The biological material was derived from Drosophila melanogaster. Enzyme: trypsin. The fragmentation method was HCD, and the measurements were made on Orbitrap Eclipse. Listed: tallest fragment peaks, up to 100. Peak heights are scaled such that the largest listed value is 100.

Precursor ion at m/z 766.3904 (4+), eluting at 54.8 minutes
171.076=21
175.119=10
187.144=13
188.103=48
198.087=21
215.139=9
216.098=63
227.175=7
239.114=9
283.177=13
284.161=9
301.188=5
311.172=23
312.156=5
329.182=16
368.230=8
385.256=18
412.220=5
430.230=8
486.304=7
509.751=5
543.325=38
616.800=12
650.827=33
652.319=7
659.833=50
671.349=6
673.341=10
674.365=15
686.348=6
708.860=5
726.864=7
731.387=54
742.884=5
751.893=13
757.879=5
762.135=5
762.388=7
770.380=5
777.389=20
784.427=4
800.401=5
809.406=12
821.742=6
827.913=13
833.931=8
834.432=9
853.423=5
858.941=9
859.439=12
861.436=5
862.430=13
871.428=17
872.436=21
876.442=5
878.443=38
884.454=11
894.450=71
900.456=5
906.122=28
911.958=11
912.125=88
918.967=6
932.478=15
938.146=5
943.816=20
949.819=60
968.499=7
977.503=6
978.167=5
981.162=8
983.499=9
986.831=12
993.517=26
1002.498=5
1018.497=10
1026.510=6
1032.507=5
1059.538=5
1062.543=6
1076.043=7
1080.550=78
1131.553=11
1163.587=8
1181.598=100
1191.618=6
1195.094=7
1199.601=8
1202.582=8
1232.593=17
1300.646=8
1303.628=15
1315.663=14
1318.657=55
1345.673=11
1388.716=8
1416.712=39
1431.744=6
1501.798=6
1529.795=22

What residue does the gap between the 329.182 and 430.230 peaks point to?
A gap of 101.048 fits threonine (T), residue mass 101.048.

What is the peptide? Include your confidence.
NTLTGLARGDAEFVDAIHTSVYGMGTPIR
Assignment confidence: 99%

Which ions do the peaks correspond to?
ion	m/z
y1	175.119
TL-28 internal	187.144
a2	188.103
b2-18	198.087
TL internal	215.139
b2	216.098
HT internal	239.114
a3	301.188
b3-18	311.172
b3-17	312.156
b3	329.182
y3-17	368.230
y3	385.256
b4-18	412.220
b4	430.230
y4	486.304
y5	543.325
y12-18^2+	650.827
y12^2+	659.833
y6	674.365
y7	731.387
y14-18^2+	742.884
y14^2+	751.893
precursor-17^4+	762.135
precursor-17^4+ isotope	762.388
y15-18^2+	800.401
y15^2+	809.406
y23^3+	821.742
y16^2+	858.941
y24^3+	859.439
y8-18	876.442
y25^3+	878.443
y8	894.450
y26^3+	912.125
y17^2+	932.478
y27^3+	949.819
y28^3+	983.499
y9	993.517
b20-18^2+	1026.510
y19^2+	1032.507
y10-18	1062.543
b21-18^2+	1076.043
y10	1080.550
y11-18	1163.587
y11	1181.598
b23^2+	1195.094
b12	1199.601
y12-18	1300.646
y12	1318.657
y13	1431.744

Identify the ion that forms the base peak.
At m/z 1181.598 the ion is y11, which denotes the last 11 residues (TSVYGMGTPIR), charge 1+.

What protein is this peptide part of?
Vitellogenin-1 (Yp1, P02843), residues 293 to 321.

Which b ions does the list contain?
b2, b3, b4, b12 and b23.

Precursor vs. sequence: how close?
The calculated m/z equals 766.3896; accordingly, the error equals +1.1 ppm.